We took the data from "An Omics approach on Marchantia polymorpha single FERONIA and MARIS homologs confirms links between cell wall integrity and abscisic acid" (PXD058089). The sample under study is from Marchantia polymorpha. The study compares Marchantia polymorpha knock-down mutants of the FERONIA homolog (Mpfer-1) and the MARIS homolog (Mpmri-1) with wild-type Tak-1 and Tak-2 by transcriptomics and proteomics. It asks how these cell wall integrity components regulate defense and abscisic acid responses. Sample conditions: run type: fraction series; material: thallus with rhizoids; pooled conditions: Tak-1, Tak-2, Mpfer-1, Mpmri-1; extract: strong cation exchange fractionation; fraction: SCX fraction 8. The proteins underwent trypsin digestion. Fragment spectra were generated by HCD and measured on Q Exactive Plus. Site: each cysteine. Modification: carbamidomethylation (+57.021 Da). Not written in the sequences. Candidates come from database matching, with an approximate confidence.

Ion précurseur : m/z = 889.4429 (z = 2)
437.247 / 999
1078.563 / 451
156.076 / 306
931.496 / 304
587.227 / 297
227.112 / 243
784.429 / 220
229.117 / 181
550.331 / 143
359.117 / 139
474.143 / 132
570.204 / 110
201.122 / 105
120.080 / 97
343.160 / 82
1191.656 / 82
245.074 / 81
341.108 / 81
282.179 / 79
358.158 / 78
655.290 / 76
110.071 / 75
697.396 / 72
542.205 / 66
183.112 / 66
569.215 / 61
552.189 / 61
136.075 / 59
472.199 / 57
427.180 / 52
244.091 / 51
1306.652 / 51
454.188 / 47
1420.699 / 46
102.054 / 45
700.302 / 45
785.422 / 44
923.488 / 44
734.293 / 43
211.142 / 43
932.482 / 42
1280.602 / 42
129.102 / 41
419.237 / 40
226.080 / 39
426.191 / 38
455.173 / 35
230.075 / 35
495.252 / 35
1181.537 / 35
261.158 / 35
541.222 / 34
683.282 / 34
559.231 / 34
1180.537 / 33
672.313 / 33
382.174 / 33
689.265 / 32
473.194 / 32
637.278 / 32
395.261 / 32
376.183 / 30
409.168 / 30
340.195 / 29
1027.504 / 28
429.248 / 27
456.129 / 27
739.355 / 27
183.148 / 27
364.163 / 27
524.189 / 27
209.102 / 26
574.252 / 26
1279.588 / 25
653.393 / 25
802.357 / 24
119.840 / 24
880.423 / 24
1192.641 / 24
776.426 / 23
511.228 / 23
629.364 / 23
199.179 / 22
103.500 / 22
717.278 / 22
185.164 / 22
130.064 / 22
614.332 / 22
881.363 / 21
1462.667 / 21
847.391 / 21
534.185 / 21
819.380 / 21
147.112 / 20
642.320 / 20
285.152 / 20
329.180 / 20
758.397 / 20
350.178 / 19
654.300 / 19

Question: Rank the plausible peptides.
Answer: LDENDIFFSFLPLAH, 0.99

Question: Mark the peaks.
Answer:
- immonium E, 102.054
- immonium H, 110.071
- immonium F, 120.080
- y1, 156.076
- internal-LP-CO, 183.148
- a2, 201.122
- y2-H2O, 209.102
- internal-LP, 211.142
- internal-EN-H2O, 226.080
- y2, 227.112
- b2, 229.117
- internal-ND, 230.075
- internal-EN, 244.091
- internal-DE, 245.074
- internal-IF, 261.158
- internal-PLA, 282.179
- y3, 340.195
- internal-DEN-H2O, 341.108
- internal-NDI, 343.160
- b3, 358.158
- internal-DEN, 359.117
- internal-FFS-H2O, 364.163
- internal-DIF, 376.183
- internal-FFS, 382.174
- internal-LPLA, 395.261
- y4-H2O, 419.237
- y4, 437.247
- b4-H2O, 454.188
- b4-NH3, 455.173
- b4, 472.199
- internal-DEND, 474.143
- y5, 550.331
- a5, 559.231
- b5-H2O, 569.215
- b5-NH3, 570.204
- b5, 587.227
- a6, 672.313
- b6-NH3, 683.282
- y6, 697.396
- b6, 700.302
- y7, 784.429
- precursor-H2O^2, 880.423
- y8, 931.496
- y9, 1078.563
- y10, 1191.656

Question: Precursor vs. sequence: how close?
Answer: Taking 889.4434 as the calculated m/z, the error equals -0.6 ppm.